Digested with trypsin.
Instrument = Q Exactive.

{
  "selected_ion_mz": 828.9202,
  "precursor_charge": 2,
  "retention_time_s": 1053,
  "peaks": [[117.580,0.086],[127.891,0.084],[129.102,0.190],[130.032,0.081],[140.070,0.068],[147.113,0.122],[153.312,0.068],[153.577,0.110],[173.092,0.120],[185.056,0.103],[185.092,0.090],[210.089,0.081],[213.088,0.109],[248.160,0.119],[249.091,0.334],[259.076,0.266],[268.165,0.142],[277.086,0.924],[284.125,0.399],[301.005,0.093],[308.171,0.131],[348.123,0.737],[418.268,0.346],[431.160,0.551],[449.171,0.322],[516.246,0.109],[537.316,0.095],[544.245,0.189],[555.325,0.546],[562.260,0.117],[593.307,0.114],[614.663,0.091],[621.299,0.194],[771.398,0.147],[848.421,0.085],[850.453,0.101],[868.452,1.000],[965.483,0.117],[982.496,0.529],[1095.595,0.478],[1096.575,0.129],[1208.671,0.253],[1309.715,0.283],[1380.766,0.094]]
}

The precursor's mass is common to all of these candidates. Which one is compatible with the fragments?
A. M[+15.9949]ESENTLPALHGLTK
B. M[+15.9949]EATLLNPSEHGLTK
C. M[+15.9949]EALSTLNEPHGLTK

Answer: B
Matched ions (b and y): 6 for A, 15 for B and 8 for C.

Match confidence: 99%
Labelled peaks: y1 (147.113) | y2 (248.160) | y4 (418.268) | y5 (555.325) | y7 (771.398) | y8 (868.452) | y9 (982.496) | y10 (1095.595) | y11 (1208.671) | y12 (1309.715) | y13 (1380.766) | b2 (277.086) | b3 (348.123) | b4 (449.171) | b5 (562.260) | y1-H2O (129.102) | y5-H2O (537.316) | y8-H2O (850.453) | y9-NH3 (965.483) | b2-CH4SO (213.088) | b2-H2O (259.076) | b3-CH4SO (284.125) | b4-H2O (431.160) | b5-H2O (544.245) | a2 (249.091) | internal AT (173.092) | internal PS (185.092) | internal HGL (308.171) | internal PSEHGL (621.299)